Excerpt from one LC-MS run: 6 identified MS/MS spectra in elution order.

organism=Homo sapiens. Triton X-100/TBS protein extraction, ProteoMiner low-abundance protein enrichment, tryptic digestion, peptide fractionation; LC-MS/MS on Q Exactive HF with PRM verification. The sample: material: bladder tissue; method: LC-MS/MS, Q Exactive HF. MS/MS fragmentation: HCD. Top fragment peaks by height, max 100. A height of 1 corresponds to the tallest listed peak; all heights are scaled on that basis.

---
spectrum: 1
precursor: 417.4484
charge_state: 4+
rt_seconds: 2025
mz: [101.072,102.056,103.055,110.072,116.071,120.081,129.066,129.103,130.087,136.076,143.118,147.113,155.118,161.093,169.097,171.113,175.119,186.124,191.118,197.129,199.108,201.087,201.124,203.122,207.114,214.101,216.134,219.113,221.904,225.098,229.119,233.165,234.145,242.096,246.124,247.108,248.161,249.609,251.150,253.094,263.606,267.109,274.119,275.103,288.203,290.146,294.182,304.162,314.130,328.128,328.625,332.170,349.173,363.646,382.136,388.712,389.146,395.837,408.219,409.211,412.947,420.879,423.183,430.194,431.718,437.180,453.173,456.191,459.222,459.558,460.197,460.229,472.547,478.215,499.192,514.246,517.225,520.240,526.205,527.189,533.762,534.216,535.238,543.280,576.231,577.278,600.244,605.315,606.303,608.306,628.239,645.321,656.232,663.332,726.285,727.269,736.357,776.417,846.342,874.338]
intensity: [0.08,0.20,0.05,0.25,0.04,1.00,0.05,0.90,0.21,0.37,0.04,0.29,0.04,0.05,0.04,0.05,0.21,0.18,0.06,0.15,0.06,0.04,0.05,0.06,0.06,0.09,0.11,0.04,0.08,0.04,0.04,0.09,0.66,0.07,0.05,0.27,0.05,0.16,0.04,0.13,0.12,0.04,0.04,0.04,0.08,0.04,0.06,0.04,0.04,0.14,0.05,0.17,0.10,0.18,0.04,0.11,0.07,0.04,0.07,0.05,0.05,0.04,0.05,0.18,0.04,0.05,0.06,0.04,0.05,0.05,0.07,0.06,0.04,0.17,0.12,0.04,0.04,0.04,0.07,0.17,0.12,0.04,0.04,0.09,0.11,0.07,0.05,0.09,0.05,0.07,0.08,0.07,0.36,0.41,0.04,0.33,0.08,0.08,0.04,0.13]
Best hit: QYDHEAFLGKEDSK (confidence 0.99)
Modifications: none | Cleavages seen: 8 of 13 | Protein: Reticulocalbin-1 (RCN1, Q15293) | Taxon: Homo sapiens | Residues the ladder does not order: Q1-Y2, H4-F7, G9-K10
Annotated peaks: a1 at 101.07, imm E at 102.06, imm H at 110.07, imm F at 120.08, y1-H2O at 129.10, y1-NH3 at 130.09, imm Y at 136.08, int(LG-CO) at 143.12, y1 at 147.11, int(LG) at 171.11, int(GK) at 186.12, int(AF-CO) at 191.12, int(EA) at 201.09, y2-H2O at 216.13, int(AF) at 219.11, int(DH-CO) at 225.10, y2 at 234.15, int(DH) at 253.09, b4-H2O²⁺ at 263.61, int(HE) at 267.11, b2-H2O at 274.12, b2-NH3 at 275.10, b5-H2O²⁺ at 328.13, y6²⁺ at 332.17, y3 at 349.17, b6-H2O²⁺ at 363.65, int(DHE) at 382.14, y7²⁺ at 388.71, b3-H2O at 389.15, parent-H2O⁴⁺ at 412.95, y11³⁺ at 420.88, int(GKED) at 430.19, b7-H2O²⁺ at 437.18, int(DHEA) at 453.17, y12³⁺ at 459.22, y12³⁺+i at 459.56, y4 at 478.22, b4-H2O at 526.21, b4-NH3 at 527.19, y6-H2O at 645.32, b5-NH3 at 656.23, y6 at 663.33, b6-H2O at 726.29, b6-NH3 at 727.27, y7 at 776.42, b7-NH3 at 874.34

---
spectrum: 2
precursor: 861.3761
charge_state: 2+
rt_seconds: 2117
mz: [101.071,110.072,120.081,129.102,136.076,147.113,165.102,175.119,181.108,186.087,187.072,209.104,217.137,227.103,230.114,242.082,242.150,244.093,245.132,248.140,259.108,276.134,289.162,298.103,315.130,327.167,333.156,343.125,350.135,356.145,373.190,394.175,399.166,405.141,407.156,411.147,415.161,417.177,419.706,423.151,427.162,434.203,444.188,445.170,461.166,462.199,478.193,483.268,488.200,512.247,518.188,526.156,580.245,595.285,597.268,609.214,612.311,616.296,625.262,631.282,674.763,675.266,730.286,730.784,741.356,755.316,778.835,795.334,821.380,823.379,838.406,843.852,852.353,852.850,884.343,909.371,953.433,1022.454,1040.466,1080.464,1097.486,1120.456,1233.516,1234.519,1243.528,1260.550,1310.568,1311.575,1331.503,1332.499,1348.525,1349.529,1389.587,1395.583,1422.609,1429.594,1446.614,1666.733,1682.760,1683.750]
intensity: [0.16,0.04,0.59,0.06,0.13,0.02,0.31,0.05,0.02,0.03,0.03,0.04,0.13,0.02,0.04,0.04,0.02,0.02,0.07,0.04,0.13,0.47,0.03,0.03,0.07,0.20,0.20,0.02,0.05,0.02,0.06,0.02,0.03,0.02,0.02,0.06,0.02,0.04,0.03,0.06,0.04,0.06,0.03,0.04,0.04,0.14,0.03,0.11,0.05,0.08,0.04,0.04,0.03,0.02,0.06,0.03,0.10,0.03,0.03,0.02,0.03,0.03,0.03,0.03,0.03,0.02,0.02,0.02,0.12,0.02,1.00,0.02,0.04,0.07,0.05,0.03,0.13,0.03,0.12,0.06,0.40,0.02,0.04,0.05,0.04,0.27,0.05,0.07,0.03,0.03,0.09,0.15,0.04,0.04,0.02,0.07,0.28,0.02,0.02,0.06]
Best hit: FQGEYGSDPEERPPN (confidence 0.99)
Modifications: none | Cleavages seen: 12 of 14 | Protein: U3 small nucleolar RNA-associated protein 25 homolog (UTP25, Q68CQ4) | Taxon: Homo sapiens | Residues the ladder does not order: F1-Q2, P14-N15
Annotated peaks: imm Q at 101.07, imm F at 120.08, imm Y at 136.08, int(QG) at 186.09, int(GE) at 187.07, int(PE) at 227.10, y2 at 230.11, a2 at 248.14, b2-NH3 at 259.11, b2 at 276.13, int(QGE) at 315.13, y3 at 327.17, b3 at 333.16, int(GEY) at 350.14, int(PEE) at 356.15, int(GEYG) at 407.16, y7²⁺ at 419.71, int(YGSD) at 423.15, a4 at 434.20, b4-H2O at 444.19, b4-NH3 at 445.17, b4 at 462.20, int(QGEY) at 478.19, y4 at 483.27, int(PEER) at 512.25, y5-NH3 at 595.29, a5 at 597.27, y5 at 612.31, b5 at 625.26, y6 at 741.36, y14-H2O²⁺ at 778.84, y7-NH3 at 821.38, y7 at 838.41, b8 at 884.34, y8 at 953.43, y9-H2O at 1022.45, y9 at 1040.47, y10-NH3 at 1080.46, y10 at 1097.49, y11-NH3 at 1243.53, y11 at 1260.55, y12 at 1389.59, b12 at 1395.58, y13-NH3 at 1429.59, y13 at 1446.61

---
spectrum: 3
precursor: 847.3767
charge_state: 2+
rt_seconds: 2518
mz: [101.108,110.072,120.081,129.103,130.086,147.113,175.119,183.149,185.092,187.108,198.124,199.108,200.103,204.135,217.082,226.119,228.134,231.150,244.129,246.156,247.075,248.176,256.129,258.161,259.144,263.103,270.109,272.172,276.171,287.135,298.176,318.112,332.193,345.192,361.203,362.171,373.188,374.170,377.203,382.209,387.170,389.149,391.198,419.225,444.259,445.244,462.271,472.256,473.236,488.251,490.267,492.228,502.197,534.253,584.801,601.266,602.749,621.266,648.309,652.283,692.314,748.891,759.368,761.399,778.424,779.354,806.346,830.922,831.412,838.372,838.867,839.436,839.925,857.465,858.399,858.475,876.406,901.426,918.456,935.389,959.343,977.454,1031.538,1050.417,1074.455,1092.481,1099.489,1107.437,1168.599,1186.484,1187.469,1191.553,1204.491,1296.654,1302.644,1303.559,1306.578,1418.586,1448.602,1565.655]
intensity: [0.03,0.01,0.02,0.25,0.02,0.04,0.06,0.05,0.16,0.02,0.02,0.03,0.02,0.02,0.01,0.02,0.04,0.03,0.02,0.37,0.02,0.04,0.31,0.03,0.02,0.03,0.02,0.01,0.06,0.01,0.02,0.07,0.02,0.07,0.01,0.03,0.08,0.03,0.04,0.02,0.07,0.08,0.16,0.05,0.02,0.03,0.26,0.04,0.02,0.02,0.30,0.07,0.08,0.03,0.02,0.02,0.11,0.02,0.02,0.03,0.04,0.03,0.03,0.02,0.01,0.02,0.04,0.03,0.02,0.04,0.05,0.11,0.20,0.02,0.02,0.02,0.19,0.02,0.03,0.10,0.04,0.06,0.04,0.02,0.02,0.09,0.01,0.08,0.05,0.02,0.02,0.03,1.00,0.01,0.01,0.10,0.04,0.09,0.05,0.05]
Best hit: KFDVPGDENAEMDAR (confidence 0.99)
Modifications: none | Cleavages seen: 12 of 14 | Protein: Ras GTPase-activating-like protein IQGAP1 (IQGAP1, P46940) | Taxon: Homo sapiens | Residues the ladder does not order: N9-A10, M12-D13
Annotated peaks: a1 at 101.11, imm F at 120.08, y1 at 175.12, y2 at 246.16, int(MD) at 247.08, a2 at 248.18, b2-H2O at 258.16, b2-NH3 at 259.14, int(FD) at 263.10, int(PGD) at 270.11, b2 at 276.17, int(MDA) at 318.11, int(FDV) at 362.17, b3-H2O at 373.19, b3-NH3 at 374.17, b3 at 391.20, a4 at 462.27, b4-H2O at 472.26, b4-NH3 at 473.24, b4 at 490.27, y4 at 492.23, y11²⁺ at 602.75, y5 at 621.27, y12²⁺ at 652.28, b7 at 759.37, y7 at 806.35, parent-H2O²⁺ at 838.37, parent-NH3²⁺ at 838.87, y8 at 935.39, y9 at 1050.42, y10 at 1107.44, y11-H2O at 1186.48, y11-NH3 at 1187.47, y11 at 1204.49, y12 at 1303.56, y13 at 1418.59, b13 at 1448.60, y14 at 1565.66

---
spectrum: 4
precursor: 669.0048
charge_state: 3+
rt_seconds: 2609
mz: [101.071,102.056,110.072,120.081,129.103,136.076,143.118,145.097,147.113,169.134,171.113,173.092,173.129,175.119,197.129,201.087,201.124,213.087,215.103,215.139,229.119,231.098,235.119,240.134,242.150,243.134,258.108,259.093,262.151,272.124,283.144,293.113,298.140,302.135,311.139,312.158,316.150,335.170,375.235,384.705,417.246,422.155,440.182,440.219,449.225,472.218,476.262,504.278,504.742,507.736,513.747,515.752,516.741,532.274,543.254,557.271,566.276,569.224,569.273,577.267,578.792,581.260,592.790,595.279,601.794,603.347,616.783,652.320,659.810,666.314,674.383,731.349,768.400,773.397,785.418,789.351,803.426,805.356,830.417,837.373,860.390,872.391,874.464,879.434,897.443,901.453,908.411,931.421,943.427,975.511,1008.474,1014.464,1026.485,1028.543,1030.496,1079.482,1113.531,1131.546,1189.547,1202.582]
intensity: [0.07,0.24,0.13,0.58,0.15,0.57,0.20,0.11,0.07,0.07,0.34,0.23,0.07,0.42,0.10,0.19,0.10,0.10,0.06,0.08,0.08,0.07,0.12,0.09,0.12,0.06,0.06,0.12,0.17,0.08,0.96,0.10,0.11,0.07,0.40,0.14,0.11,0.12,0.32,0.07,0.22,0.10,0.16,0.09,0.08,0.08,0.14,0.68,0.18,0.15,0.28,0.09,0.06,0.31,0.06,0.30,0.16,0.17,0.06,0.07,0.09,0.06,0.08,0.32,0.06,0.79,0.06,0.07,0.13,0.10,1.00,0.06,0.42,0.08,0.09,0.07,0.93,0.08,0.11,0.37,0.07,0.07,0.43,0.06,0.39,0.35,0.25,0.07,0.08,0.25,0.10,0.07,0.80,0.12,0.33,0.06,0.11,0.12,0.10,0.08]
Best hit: VAAPHPAEGAETAEAVELSR (confidence 0.99)
Modifications: none | Cleavages seen: 15 of 19 | Protein: Dynein axonemal assembly factor 5 (DNAAF5, Q86Y56) | Taxon: Homo sapiens | Residues the ladder does not order: V1-A2, P4-H5, P6-E8
Annotated peaks: imm E at 102.06, imm H at 110.07, a2 at 143.12, int(TA-CO) at 145.10, b2 at 171.11, int(TA) at 173.09, int(LS-CO) at 173.13, y1 at 175.12, int(AE) at 201.09, int(LS) at 201.12, int(ET-H2O) at 213.09, int(EL-CO) at 215.14, int(VE) at 229.12, int(ET) at 231.10, int(PH) at 235.12, int(AAP) at 240.13, b3 at 242.15, int(EL) at 243.13, int(AEG) at 258.11, y2 at 262.15, int(AEA) at 272.12, int(PAE) at 298.14, int(AET) at 302.14, y3 at 375.24, b5 at 476.26, y4 at 504.28, b11²⁺ at 515.75, b12-H2O²⁺ at 557.27, b12²⁺ at 566.28, b13-H2O²⁺ at 592.79, b13²⁺ at 601.79, y5 at 603.35, b14²⁺ at 666.31, y6 at 674.38, b8 at 773.40, y7-H2O at 785.42, y7 at 803.43, b9 at 830.42, y8 at 874.46, b10 at 901.45, y9 at 975.51, b11 at 1030.50, b12-H2O at 1113.53, b12 at 1131.55, b13 at 1202.58

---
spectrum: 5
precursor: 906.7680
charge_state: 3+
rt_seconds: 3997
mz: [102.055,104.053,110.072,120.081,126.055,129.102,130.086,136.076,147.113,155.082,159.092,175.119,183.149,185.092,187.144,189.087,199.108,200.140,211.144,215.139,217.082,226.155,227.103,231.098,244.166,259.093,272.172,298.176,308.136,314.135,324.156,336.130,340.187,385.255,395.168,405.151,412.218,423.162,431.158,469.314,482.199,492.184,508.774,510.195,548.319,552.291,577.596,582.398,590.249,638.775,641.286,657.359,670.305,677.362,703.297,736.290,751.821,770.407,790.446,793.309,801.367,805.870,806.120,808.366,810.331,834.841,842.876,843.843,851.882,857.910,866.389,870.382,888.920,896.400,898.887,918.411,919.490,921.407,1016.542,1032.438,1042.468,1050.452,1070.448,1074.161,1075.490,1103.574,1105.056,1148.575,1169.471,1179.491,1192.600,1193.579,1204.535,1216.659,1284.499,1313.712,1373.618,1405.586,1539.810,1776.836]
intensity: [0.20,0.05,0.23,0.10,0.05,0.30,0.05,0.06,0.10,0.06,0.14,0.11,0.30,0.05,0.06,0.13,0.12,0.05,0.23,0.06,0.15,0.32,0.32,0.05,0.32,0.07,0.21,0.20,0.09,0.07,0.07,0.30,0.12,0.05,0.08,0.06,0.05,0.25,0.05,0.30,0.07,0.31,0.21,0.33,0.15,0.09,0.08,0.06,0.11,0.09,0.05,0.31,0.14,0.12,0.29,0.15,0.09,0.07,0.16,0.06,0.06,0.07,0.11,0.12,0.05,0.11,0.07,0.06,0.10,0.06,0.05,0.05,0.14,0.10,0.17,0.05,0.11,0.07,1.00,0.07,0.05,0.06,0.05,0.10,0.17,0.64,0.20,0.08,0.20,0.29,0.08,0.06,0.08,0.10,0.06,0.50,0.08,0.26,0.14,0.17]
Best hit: (pyro)-QSHSSPEGKEEPEPLSPELEYIPR (confidence 0.99)
Modifications: cyclisation to pyroglutamate on the N-terminus | Cleavages seen: 20 of 23 | Protein: Probable thioesterase PNKD (PNKD, Q8N490) | Taxon: Homo sapiens | Residues the ladder does not order: Q1-H3, P6-E7
Annotated peaks: imm E at 102.06, imm H at 110.07, imm Y at 136.08, y1 at 175.12, int(PL-CO) at 183.15, int(SP) at 185.09, int(PE-CO) at 199.11, int(PL) at 211.14, int(PE) at 227.10, int(EE-CO) at 231.10, int(EE) at 259.09, y2 at 272.17, int(PLS) at 298.18, a3 at 308.14, int(SPE) at 314.14, int(PEP) at 324.16, b3 at 336.13, int(EPL) at 340.19, y3 at 385.26, a4 at 395.17, b4-H2O at 405.15, int(PEGK) at 412.22, b4 at 423.16, a5 at 482.20, b5-H2O at 492.18, y8²⁺ at 508.77, b5 at 510.20, y4 at 548.32, y9²⁺ at 552.29, b11²⁺ at 590.25, b12²⁺ at 638.78, y11²⁺ at 657.36, int(PEGKEE) at 670.31, y5 at 677.36, b13²⁺ at 703.30, b7 at 736.29, b14²⁺ at 751.82, y13²⁺ at 770.41, y6 at 790.45, b8 at 793.31, b15²⁺ at 808.37, b16-H2O²⁺ at 842.88, b16²⁺ at 851.88, y7 at 919.49, b9 at 921.41, y8 at 1016.54, b10-H2O at 1032.44, b10 at 1050.45, y9 at 1103.57, y19²⁺ at 1105.06, y20²⁺ at 1148.58, b11 at 1179.49, y10 at 1216.66, y11 at 1313.71, b13 at 1405.59, y13 at 1539.81

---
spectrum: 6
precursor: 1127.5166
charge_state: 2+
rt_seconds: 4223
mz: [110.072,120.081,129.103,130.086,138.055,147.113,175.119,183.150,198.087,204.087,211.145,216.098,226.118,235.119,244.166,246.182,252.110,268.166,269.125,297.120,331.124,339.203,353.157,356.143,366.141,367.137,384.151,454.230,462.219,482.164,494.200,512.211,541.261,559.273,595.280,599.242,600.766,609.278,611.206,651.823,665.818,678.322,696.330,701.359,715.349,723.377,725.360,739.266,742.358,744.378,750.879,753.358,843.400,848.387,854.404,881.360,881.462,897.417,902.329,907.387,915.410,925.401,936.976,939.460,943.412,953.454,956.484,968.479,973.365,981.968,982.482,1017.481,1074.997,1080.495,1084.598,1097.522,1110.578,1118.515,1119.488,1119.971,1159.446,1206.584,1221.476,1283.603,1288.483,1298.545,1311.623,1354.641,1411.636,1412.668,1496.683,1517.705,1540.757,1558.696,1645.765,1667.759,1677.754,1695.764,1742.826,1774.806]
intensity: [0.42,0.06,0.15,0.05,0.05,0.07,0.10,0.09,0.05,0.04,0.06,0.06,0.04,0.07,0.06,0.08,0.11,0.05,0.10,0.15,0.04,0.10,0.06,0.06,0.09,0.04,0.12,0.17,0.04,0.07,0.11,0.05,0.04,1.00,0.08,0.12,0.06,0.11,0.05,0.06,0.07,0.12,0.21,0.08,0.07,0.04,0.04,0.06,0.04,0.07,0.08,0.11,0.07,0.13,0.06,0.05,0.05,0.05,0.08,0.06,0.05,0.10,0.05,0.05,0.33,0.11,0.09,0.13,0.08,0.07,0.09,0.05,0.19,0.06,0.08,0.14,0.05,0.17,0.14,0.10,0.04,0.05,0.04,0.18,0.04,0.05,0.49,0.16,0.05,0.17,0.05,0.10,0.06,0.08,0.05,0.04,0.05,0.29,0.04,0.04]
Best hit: (pyro)-QGGASQSDKTPEELFHPLGADS (confidence 0.99)
Modifications: cyclisation to pyroglutamate on the N-terminus | Cleavages seen: 16 of 21 | Protein: Solute carrier family 2, facilitated glucose transporter member 1 (SLC2A1, P11166) | Taxon: Homo sapiens | Residues the ladder does not order: Q1-A4, P11-E13
Annotated peaks: imm H at 110.07, imm F at 120.08, int(PL-CO) at 183.15, a3 at 198.09, int(PL) at 211.15, int(SQ) at 216.10, int(HP) at 235.12, int(PLG) at 268.17, a4 at 269.13, b4 at 297.12, y4-H2O at 331.12, int(PLGA) at 339.20, int(PEE) at 356.14, b5-H2O at 366.14, b5 at 384.15, int(PLGAD) at 454.23, y5 at 462.22, b6-H2O at 494.20, b6 at 512.21, y6-H2O at 541.26, y6 at 559.27, b7 at 599.24, y7-H2O at 678.32, y7 at 696.33, int(PEELFH) at 753.36, y8 at 843.40, b16²⁺ at 848.39, b10-H2O at 925.40, b10 at 943.41, b18²⁺ at 953.45, y9 at 956.48, b19²⁺ at 981.97, b20²⁺ at 1017.48, b21²⁺ at 1075.00, parent-H2O²⁺ at 1118.52, b13 at 1298.55, y12 at 1311.62, b14 at 1411.64, y13 at 1412.67, y14 at 1540.76, b15 at 1558.70, a16 at 1667.76, b16-H2O at 1677.75, b16 at 1695.76, y16 at 1742.83, b17-H2O at 1774.81